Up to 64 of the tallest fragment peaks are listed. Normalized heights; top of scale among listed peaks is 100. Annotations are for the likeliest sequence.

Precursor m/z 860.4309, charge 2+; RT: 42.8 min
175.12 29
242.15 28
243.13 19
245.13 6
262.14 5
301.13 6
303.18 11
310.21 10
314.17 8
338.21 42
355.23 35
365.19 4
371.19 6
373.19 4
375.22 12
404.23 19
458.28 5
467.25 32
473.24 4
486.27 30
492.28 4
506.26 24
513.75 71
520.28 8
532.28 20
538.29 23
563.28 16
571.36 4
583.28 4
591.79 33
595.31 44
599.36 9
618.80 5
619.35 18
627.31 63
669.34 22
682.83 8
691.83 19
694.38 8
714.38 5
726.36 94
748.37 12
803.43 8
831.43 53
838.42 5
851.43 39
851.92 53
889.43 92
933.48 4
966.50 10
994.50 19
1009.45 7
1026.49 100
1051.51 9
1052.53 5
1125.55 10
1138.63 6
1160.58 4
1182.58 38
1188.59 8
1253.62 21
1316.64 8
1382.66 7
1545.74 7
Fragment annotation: y1 = 175.12, y2 = 303.18, y3 = 404.23, y4 = 532.28, y5 = 669.34, y6 = 726.36, y7 = 889.43, y8 = 1026.49, y8²⁺ = 513.75, y9 = 1125.55, y9²⁺ = 563.28, y10 = 1182.58, y10²⁺ = 591.79, y11 = 1253.62, y11²⁺ = 627.31, y12 = 1382.66, y12²⁺ = 691.83, y13²⁺ = 748.37, b3 = 338.21, b4 = 467.25, b5 = 538.29, b6 = 595.31, b7 = 694.38, b8 = 831.43, b9 = 994.50, b10 = 1051.51, b12 = 1316.64, b14 = 1545.74, y8-NH3 = 1009.45, y10-NH3²⁺ = 583.28, y11-NH3²⁺ = 618.80, y12-H2O²⁺ = 682.83, b5-H2O = 520.28, a3 = 310.21, a9 = 966.50, precursor-H2O²⁺ = 851.43, precursor-NH3²⁺ = 851.92, LE internal = 243.13, HY internal = 301.13, LEA internal = 314.17, AGVH internal = 365.19, LEAG internal = 371.19
Top hit: (-17.03)-QLLEAGVHYGHQTQR 0.99
Molecular formula: C75H114N24O23
Monoisotopic mass: 1718.8489 Da
Error: -0.9 ppm
Bond coverage: 13 of 14
From protein: Small ribosomal subunit protein uS2 (rpsB, A1B8E9)
Taxon: Paracoccus denitrificans
Neutral mass: 1718.847 Da
Order not shown by the fragments: Q1-L2

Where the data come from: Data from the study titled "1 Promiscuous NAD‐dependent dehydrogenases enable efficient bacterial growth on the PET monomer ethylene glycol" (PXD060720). The biological material was derived from Paracoccus denitrificans SD1. enzyme=trypsin. Instrument and fragmentation method: Orbitrap Exploris 480, HCD.